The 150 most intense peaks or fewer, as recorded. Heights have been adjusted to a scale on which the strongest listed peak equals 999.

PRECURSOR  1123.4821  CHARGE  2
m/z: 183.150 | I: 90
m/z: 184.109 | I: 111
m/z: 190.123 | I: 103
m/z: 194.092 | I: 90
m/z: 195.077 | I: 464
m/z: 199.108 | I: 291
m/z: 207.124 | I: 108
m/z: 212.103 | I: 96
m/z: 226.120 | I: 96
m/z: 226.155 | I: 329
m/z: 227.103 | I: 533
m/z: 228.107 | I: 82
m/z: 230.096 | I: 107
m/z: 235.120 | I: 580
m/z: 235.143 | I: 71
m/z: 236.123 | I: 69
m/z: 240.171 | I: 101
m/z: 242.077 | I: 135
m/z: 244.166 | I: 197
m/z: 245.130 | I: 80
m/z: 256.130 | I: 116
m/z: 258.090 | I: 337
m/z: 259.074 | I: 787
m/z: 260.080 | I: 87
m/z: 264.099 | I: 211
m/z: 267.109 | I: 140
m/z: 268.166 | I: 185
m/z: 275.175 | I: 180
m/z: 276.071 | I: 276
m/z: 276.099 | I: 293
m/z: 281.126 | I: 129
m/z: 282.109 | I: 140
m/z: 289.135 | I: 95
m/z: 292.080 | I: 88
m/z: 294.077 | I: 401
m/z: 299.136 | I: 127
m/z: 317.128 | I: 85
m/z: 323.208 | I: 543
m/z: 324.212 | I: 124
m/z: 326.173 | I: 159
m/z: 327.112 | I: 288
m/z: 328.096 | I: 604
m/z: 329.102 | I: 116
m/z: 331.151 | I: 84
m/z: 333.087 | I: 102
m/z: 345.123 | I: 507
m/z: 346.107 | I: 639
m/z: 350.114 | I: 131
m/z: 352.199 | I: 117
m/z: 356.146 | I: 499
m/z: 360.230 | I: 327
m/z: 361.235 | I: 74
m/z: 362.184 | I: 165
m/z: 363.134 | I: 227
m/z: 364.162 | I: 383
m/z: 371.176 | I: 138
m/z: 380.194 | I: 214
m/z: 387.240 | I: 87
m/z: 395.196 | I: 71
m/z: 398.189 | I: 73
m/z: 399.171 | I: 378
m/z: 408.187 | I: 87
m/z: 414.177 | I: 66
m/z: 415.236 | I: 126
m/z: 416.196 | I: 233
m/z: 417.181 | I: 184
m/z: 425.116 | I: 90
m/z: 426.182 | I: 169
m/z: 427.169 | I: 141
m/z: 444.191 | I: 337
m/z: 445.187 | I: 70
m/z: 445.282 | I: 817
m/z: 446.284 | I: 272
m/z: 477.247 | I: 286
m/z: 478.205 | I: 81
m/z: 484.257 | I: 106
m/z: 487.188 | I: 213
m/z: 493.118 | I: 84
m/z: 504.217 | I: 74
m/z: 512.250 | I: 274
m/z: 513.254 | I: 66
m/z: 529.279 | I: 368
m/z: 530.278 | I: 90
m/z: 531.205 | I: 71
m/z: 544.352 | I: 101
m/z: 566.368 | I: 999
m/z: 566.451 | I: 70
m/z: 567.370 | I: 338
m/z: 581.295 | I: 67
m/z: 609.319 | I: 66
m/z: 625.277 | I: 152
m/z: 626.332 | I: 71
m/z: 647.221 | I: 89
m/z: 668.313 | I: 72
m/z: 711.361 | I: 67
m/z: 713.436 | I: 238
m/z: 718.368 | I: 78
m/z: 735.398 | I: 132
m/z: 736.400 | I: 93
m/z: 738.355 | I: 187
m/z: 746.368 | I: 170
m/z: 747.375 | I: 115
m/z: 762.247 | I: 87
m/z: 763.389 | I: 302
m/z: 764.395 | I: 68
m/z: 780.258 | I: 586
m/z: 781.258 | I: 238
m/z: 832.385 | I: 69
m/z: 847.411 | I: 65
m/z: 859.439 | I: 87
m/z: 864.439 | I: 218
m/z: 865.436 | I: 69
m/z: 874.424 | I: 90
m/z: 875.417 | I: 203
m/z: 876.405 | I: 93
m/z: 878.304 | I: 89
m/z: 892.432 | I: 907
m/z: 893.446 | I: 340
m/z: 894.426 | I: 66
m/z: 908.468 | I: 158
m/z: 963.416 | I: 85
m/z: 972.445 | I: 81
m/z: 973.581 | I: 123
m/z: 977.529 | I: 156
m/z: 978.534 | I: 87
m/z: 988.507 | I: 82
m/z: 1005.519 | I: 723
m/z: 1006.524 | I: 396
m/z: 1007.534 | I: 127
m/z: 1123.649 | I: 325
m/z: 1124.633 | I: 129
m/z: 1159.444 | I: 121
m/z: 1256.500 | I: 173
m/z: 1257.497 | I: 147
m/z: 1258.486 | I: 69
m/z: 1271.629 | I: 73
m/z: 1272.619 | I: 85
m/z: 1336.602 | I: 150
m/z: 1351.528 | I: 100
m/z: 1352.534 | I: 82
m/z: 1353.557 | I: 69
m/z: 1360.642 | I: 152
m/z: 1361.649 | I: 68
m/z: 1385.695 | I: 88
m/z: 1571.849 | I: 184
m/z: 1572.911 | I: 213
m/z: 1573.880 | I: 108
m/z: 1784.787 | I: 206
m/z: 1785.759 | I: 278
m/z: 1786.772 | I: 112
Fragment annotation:
212.103 → b2-CH4SO
258.090 → b2-H2O
259.074 → b2-NH3
260.080 → b2-NH3+i
268.166 → int(PGI)
276.071 → y2-H2O
276.099 → b2
294.077 → y2
299.136 → b3-CH4SO
345.123 → b3-H2O
346.107 → b3-NH3
356.146 → int(PEE)
362.184 → int(HEI-H2O)
363.134 → b3
364.162 → int(PHE)
380.194 → int(HEI)
415.236 → int(PGIF)
425.116 → y3
444.191 → b4-H2O
477.247 → int(PHEI)
478.205 → int(NPHE)
487.188 → int(PEEM)
529.279 → int(PGIFN)
530.278 → int(PGIFN)+i
626.332 → int(PGIFNP)
647.221 → int(PEEMC(cam))
668.313 → b12-H2O^2
711.361 → b7-H2O
762.247 → y6-H2O
780.258 → y6
781.258 → y6+i
1159.444 → y9
1256.500 → y10
1257.497 → y10+i
1336.602 → b12-NH3
1784.787 → y15
Rank 1: QM(ox)SVPGIFNPHEIPEEMC(cam)D (0.90)
Modifications: oxidation on M2 and carbamidomethylation on C18 | Formula: C95H144N24O33S3 | Error: +0.3 ppm | Matched intensity: 30% | Bond coverage: 8 of 18 | From protein: Exportin-1 (XPO1, O14980) | Protein positions: 1053-1071 | Observed mass: 2244.950 Da | Stretches of unproven order: Q1-M2, P5-N9, H11-I13, P14-E16, C18-D19

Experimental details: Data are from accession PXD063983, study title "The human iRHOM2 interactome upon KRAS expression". The analysed material came from Homo sapiens. Sample conditions: material: cells (anti-HA immunoprecipitate); genotype: HA-iRhom2 wild type; treatment: KRAS G12V expression; medium: DMEM high glucose with 10% FBS; extract: anti-HA pull-down, on-bead tryptic digest. The protease here was trypsin. Mass spectrometer Q Exactive, fragmentation HCD.